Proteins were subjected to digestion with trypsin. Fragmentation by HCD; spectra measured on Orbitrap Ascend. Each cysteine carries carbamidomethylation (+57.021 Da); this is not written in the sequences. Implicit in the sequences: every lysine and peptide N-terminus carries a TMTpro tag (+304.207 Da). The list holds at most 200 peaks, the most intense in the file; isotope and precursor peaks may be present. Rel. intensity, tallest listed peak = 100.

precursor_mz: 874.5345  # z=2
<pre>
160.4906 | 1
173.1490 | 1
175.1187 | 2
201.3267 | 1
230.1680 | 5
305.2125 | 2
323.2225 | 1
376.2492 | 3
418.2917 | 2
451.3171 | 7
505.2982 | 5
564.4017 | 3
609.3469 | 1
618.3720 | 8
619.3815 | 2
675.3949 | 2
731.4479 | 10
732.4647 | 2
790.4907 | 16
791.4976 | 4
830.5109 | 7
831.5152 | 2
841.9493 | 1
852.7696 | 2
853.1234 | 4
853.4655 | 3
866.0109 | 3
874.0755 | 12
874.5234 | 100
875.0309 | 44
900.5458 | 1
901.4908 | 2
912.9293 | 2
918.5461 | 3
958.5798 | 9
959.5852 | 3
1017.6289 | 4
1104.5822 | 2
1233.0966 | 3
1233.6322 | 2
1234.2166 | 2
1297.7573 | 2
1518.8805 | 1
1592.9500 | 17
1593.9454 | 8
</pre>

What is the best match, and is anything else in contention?
AELIVQPELK [very high]

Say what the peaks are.
y(1)+ at 451.3171, y(2)+ at 564.4017, y(4)+ at 790.4907, y(5)+ at 918.5461, y(6)+ at 1017.6289, b(1)+ at 376.2492, b(2)+ at 505.2982, b(3)+ at 618.3720, b(4)+ at 731.4479, b(5)+ at 830.5109, b(6)+ at 958.5798, b(9)+ at 1297.7573, y(5)-H2O+ at 900.5458, prec-NH3++ at 866.0109, tag ion at 305.2125, y(4)+ 13C at 791.4976, b(5)+ 13C at 831.5152, b(6)+ 13C at 959.5852

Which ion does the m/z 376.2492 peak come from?
That's b(1)+ at m/z 376.2492, in other words the first residue (A), charge 1+.

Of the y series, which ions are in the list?
y1, y2, y4, y5 and y6.

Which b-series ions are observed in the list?
b1, b2, b3, b4, b5, b6 and b9.